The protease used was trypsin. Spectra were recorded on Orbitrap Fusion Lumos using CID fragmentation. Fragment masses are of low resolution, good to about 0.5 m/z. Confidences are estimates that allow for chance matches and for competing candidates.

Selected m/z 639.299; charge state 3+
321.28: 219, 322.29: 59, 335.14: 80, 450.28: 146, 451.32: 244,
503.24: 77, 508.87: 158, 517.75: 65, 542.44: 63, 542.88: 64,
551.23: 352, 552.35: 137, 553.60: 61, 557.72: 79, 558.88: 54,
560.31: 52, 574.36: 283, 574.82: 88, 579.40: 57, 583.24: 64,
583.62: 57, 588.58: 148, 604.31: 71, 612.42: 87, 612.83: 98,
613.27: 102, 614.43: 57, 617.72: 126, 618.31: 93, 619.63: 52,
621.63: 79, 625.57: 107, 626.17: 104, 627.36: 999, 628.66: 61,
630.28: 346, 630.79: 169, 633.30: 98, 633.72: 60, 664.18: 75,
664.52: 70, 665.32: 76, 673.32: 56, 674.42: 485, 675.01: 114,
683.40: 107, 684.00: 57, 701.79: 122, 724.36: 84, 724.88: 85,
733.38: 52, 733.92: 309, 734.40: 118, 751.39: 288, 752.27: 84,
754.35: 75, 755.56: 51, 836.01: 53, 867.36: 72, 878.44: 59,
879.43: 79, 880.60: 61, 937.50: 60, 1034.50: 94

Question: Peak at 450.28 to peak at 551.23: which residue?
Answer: Gap: 100.95 | Match: threonine (T) | Residue mass: 101.05

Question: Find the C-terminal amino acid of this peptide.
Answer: Arginine, written R.

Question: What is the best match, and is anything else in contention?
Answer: [TMTpro]-YQSYSTMSITDC[Carbamidomethyl]R [secure]

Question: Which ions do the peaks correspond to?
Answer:
335.14 → y2
450.28 → y3
508.87 → b6-H2O(2+)
517.75 → b6(2+)
551.23 → y4
552.35 → y4 13C
574.36 → b7-H2O(2+)
579.40 → b2-NH3
617.72 → y10(2+) or b8-H2O(2+)
633.30 → prec-H2O(3+)
674.42 → b9-H2O(2+)
683.40 → b3
724.88 → y12(2+) or b10-H2O(2+)
733.92 → b10(2+)
751.39 → y6
752.27 → y6 13C
1034.50 → b6

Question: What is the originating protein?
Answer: Ribonuclease pancreatic (RNASE1, P61823, Bos taurus), residues 99 to 111.

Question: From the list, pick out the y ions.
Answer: y2, y3, y4 and y6.

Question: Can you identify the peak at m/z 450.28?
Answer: Peak m/z 450.28 -> y3: the last 3 residues (DCR), charge 1+.

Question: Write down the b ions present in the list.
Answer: b3, b6 and b10.